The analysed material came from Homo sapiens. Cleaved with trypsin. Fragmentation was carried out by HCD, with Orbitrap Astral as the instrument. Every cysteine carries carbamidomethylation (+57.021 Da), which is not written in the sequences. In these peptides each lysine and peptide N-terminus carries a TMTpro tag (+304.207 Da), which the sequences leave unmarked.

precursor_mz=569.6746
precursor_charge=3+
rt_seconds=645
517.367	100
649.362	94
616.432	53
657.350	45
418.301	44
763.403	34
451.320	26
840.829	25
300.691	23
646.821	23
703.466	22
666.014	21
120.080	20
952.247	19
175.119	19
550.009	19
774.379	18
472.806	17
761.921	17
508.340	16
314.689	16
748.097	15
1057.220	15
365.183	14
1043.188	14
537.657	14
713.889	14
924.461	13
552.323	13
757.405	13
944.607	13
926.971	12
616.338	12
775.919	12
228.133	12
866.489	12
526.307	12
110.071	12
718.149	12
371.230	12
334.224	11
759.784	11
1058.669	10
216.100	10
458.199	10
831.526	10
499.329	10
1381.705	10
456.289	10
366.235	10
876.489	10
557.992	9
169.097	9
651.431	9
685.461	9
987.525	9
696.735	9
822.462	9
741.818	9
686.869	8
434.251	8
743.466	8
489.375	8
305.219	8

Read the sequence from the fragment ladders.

Precursor (3+) at m/z 569.6746: neutral mass 1706.002 Da.

y ions read from the C-terminal end; the starting point is water plus a proton (19.018):
y1 175.119: +156.101 = R
y 552.323: +377.204 = a stretch that the mass alone does not identify
y 649.362: +97.039 = P
y 763.403: +114.041 = N
y 876.489: +113.086 = L/I
The gap from the last y ion to the whole peptide (MH+) is 830.52, which corresponds to a stretch that the mass alone does not identify

b-ion series, N-terminus onward, starting at 1.007 (a proton):
b1 418.301: +417.294 = L/I with the terminal +304.21
b2 517.367: +99.066 = V
b3 616.432: +99.065 = V
b4 703.466: +87.034 = S
b5 831.526: +128.060 = Q
b6 944.607: +113.081 = L/I
b7 1058.669: +114.062 = N

What the steps support is LVVSQLNP{377.204}R; they leave the rest open. Mass does not tell L from I, so L stands for either.

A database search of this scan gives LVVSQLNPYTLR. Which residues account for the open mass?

Gap 377.204 -> YTL (377.195)
The peptide's calculated mass is 1706.005 Da.

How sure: 99%
Fragment assignments:
- 175.119: y1
- 418.301: b1
- 489.375: a2
- 517.367: b2
- 552.323: y4
- 616.432: b3
- 649.362: y5
- 685.461: b4-H2O
- 703.466: b4
- 763.403: y6
- 831.526: b5
- 876.489: y7
- 944.607: b6
- 987.525: y8-NH3
- 1058.669: b7